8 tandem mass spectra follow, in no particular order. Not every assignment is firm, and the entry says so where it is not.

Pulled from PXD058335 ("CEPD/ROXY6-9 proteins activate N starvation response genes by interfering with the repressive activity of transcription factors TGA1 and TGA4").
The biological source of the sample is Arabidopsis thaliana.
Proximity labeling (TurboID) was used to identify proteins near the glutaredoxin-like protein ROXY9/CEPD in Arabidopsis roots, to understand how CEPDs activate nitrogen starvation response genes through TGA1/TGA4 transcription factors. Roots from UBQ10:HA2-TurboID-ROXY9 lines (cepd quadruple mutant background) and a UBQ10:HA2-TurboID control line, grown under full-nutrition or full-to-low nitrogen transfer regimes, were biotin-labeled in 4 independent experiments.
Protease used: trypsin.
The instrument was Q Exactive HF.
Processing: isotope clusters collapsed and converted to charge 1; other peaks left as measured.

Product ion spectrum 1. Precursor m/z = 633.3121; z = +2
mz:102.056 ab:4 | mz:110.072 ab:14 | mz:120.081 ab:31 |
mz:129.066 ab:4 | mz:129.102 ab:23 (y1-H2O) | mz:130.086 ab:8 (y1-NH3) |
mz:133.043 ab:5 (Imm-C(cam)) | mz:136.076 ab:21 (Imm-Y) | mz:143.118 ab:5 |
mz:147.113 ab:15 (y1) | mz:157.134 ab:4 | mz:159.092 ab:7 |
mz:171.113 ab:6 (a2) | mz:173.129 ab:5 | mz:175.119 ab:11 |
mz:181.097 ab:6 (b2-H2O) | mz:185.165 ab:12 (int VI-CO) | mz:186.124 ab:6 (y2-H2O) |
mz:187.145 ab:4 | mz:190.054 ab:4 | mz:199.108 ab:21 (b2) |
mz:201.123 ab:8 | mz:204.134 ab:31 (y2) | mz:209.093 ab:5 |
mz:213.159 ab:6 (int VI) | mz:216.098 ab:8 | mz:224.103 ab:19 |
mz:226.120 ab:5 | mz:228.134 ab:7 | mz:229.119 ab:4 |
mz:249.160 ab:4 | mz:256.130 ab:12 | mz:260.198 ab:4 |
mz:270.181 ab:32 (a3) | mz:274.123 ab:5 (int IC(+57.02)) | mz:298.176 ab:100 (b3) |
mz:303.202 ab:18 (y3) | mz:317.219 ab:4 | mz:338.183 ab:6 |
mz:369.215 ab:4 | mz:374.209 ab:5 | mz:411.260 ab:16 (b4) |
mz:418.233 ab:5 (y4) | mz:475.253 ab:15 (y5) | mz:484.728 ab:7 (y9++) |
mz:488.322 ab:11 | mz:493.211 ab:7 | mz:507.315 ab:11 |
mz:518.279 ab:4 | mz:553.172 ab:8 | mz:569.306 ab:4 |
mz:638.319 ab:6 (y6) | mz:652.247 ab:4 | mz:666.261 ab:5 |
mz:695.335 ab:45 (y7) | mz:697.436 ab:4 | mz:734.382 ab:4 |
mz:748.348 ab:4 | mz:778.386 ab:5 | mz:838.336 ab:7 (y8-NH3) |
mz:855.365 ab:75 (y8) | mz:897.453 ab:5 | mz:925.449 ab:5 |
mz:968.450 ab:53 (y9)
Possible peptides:
1. (+27.99)-VAVIC(+57.02)GYGDVGK (90%)
Mods: formylation on the N-terminus and carbamidomethylation on C5 | Share of listed intensity explained: 67% | Measured neutral mass: 1264.610 Da

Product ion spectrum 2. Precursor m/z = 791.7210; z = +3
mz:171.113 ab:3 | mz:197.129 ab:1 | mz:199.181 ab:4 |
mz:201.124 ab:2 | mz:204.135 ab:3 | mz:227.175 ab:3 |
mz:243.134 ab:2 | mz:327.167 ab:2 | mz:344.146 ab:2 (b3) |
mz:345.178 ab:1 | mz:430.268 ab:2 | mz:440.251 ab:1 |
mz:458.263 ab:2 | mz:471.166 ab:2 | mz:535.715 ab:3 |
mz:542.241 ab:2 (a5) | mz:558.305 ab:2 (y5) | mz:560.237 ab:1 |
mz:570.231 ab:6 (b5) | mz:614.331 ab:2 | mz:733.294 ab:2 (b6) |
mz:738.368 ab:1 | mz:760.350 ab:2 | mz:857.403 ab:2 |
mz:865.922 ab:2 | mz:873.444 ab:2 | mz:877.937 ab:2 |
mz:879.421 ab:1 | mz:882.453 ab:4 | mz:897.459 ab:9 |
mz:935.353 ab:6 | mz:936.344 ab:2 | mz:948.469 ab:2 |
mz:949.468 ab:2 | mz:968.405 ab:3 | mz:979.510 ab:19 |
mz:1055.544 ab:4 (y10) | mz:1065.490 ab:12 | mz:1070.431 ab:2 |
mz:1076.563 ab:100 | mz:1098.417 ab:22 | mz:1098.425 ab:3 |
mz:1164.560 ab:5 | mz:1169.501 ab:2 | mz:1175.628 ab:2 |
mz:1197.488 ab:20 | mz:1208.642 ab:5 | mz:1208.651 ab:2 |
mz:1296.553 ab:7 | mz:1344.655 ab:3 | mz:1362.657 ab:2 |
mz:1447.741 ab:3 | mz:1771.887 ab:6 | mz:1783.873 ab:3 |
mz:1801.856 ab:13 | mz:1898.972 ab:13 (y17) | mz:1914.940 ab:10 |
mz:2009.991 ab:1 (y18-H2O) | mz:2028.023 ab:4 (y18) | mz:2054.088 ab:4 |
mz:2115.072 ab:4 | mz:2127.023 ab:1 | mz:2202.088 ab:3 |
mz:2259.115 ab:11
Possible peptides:
1. DDLEPYIGLHYPATDIPQASR isolated at M+2 (40%)
Measured neutral mass: 2372.141 Da (M+2 peak)

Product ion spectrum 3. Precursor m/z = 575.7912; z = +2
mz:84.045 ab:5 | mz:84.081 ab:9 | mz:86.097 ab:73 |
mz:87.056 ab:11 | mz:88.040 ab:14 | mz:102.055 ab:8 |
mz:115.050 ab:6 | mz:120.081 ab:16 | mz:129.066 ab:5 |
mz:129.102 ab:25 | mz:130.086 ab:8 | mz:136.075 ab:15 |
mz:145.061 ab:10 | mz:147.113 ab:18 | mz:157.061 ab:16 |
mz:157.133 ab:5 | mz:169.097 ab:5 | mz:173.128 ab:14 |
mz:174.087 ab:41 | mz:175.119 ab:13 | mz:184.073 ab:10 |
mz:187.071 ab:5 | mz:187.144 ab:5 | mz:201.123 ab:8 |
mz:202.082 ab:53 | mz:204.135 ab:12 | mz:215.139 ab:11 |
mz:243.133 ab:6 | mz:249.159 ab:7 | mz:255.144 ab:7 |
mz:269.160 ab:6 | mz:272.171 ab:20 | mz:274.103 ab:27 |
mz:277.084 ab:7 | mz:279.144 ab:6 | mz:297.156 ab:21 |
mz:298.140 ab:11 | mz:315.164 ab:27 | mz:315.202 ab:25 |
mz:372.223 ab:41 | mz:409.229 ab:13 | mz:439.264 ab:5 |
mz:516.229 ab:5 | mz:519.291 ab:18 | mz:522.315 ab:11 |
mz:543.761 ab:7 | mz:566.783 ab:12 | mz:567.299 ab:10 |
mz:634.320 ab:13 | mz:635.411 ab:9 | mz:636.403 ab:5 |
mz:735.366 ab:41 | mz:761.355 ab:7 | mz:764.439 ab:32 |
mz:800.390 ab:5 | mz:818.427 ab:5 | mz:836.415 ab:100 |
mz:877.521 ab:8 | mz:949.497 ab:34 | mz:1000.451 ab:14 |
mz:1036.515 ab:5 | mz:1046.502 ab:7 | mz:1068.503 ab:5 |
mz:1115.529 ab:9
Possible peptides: unidentified
Measured neutral mass: 1149.568 Da

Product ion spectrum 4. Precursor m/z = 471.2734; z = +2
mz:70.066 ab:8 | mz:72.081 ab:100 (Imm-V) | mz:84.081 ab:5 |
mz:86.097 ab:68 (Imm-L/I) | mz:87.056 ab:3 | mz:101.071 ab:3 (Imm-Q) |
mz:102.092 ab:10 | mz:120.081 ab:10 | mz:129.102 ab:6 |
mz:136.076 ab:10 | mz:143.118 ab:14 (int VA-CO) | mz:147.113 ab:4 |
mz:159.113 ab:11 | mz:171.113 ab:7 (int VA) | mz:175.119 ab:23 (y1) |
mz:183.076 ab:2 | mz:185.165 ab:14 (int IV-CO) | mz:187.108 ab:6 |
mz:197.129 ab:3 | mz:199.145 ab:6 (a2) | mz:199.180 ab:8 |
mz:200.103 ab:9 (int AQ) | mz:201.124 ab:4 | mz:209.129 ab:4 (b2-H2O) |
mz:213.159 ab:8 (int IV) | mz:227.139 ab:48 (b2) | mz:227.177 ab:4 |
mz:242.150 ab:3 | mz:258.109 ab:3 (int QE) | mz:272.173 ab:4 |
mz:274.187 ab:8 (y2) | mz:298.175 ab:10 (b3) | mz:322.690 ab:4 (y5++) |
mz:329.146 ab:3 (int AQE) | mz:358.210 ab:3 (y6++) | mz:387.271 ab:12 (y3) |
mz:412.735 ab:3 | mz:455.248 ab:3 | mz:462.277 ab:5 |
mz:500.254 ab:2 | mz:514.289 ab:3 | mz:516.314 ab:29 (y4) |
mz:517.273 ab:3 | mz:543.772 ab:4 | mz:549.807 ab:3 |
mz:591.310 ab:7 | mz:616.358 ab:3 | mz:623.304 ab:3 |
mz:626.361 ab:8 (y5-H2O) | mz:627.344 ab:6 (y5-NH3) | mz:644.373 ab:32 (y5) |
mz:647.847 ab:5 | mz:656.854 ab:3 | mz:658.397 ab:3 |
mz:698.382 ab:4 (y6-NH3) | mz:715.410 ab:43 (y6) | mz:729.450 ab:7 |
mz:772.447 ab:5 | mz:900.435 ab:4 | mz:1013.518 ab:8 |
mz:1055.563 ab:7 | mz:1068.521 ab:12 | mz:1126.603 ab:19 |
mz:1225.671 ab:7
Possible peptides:
1. (+27.99)-VVAQEIVR (75%)
Measured neutral mass: 940.532 Da

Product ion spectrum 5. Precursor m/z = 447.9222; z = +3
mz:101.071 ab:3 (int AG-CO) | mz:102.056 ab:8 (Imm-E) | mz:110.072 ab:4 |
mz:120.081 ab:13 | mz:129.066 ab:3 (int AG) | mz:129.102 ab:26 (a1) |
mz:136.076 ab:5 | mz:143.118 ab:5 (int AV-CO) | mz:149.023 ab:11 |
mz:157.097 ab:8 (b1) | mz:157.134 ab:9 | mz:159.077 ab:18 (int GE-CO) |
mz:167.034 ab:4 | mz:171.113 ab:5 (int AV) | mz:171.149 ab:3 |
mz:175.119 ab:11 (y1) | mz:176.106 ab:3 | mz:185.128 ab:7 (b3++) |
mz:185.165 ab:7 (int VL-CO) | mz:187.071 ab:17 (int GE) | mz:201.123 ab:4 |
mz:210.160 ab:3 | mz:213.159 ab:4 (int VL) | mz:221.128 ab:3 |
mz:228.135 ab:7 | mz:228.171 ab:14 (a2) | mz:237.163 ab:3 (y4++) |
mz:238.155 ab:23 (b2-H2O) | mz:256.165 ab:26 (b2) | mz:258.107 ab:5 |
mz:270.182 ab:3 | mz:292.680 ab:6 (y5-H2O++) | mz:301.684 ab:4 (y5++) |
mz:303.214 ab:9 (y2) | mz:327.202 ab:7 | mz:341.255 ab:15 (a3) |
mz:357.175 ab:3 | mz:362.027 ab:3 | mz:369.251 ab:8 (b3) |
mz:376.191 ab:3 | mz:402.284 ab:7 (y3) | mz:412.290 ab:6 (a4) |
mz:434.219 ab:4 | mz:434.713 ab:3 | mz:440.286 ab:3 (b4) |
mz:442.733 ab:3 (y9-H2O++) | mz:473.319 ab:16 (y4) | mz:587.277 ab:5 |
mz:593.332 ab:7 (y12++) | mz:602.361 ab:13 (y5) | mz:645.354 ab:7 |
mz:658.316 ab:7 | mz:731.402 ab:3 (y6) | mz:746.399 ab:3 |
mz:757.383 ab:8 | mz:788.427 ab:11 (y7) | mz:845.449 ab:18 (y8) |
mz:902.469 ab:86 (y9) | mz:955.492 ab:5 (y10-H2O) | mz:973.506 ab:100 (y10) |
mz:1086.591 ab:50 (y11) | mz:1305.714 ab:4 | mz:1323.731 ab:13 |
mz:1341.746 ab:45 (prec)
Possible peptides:
1. (+27.99)-KVLAGGGEEAVKR (85%)
Mods: formylation on the N-terminus | Share of listed intensity explained: 80% | Measured neutral mass: 1340.745 Da

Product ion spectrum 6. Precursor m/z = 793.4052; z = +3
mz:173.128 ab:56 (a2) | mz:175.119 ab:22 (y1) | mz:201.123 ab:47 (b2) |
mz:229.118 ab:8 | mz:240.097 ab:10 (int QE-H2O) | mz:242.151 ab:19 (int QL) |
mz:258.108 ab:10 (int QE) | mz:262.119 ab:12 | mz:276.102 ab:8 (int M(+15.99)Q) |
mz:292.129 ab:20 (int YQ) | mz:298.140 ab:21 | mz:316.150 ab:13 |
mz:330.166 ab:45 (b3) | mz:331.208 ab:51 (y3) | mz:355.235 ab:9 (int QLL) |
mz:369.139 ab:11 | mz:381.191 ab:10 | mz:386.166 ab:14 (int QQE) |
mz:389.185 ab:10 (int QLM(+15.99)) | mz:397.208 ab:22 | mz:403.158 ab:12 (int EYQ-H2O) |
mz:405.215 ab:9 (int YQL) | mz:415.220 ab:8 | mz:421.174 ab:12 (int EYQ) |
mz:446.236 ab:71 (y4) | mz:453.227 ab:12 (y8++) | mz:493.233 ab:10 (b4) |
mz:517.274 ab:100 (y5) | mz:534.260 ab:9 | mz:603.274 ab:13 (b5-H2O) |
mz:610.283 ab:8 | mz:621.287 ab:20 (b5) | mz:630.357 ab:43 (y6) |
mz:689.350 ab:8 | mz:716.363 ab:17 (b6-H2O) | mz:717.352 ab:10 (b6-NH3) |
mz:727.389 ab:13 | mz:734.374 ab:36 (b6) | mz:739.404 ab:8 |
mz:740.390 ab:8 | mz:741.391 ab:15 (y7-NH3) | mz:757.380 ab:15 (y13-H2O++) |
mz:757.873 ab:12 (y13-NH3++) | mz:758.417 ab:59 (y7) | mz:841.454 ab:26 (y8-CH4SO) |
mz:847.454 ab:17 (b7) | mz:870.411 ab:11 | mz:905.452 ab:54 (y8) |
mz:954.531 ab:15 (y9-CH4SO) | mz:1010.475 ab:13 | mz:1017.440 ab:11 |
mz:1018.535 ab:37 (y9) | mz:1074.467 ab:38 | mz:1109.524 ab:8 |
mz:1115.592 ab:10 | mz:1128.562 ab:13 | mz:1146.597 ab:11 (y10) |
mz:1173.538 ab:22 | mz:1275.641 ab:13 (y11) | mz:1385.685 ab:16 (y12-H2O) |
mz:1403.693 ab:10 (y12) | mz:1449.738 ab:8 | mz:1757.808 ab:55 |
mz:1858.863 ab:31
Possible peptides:
1. SLEYQLLQQEQLM(+15.99)QLAN(+0.98)GVR (99%)
Mods: oxidation on M13 and deamidation on N17 | Share of listed intensity explained: 72% | Measured neutral mass: 2377.194 Da

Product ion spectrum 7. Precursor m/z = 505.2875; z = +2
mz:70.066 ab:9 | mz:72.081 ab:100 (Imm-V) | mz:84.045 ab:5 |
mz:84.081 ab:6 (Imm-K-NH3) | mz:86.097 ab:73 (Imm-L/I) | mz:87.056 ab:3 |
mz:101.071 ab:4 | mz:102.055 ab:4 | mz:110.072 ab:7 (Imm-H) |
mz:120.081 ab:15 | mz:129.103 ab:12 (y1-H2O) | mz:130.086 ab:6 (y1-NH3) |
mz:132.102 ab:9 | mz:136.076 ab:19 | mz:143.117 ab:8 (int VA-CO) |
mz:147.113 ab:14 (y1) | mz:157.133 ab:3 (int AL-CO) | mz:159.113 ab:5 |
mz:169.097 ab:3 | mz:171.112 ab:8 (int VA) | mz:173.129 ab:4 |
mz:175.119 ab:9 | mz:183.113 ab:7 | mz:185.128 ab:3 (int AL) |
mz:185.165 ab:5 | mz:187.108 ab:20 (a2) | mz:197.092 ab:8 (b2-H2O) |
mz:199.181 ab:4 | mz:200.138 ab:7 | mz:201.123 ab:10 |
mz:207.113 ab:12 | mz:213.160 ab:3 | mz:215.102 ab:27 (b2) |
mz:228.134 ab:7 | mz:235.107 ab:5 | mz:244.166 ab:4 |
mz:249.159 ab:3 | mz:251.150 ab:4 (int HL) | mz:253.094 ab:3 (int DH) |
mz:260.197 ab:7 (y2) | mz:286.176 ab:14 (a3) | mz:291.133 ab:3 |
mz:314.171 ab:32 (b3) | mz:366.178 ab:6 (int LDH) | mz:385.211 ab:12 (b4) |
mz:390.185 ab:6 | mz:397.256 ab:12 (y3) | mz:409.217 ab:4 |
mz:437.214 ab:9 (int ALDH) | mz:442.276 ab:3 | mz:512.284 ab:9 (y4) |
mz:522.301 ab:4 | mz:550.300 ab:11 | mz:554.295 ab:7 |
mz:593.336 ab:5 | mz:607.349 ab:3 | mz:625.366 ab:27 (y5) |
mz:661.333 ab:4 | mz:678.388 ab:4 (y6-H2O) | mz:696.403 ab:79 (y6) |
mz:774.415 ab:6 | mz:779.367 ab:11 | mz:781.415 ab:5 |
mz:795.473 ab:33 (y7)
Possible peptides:
1. (+27.99)-SVVALDHLK (75%)
2. S(+27.99)VVALDHLK (10%)
Measured neutral mass: 1008.560 Da

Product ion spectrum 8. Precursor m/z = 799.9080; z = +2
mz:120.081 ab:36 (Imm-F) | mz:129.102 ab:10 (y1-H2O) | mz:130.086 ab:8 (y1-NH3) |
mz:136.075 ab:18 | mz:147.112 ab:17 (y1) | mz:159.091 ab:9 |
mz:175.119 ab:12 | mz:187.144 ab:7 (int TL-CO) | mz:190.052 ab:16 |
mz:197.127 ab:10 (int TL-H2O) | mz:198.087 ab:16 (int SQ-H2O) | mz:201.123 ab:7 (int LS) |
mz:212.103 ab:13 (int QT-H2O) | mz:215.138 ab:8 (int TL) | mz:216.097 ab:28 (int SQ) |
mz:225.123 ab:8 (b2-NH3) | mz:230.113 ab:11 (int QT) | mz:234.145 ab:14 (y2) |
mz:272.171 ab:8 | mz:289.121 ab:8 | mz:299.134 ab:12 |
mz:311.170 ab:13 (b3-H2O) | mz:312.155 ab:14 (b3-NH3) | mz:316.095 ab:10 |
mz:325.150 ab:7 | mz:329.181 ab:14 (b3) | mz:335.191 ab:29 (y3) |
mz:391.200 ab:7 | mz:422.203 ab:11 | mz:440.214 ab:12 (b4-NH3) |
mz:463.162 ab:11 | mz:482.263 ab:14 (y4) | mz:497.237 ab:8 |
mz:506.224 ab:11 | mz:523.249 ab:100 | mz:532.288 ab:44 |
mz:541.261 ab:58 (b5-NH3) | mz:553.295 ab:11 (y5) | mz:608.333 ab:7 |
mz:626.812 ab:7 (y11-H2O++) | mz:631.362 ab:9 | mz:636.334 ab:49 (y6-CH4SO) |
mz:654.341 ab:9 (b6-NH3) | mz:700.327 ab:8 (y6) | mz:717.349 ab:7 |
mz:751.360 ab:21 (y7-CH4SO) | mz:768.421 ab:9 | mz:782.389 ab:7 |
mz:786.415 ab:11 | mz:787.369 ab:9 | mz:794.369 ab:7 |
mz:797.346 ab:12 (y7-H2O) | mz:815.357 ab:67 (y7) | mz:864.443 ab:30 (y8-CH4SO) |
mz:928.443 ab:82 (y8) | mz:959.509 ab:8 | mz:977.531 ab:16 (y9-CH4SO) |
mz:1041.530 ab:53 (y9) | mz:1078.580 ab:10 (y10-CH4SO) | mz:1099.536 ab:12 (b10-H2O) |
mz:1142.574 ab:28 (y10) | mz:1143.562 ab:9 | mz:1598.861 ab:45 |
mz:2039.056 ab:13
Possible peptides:
1. QLSQTLIS(+27.99)M(+15.99)AFTSK (90%)
Mods: formylation on S8 and oxidation on M9 | Share of listed intensity explained: 64% | Measured neutral mass: 1597.801 Da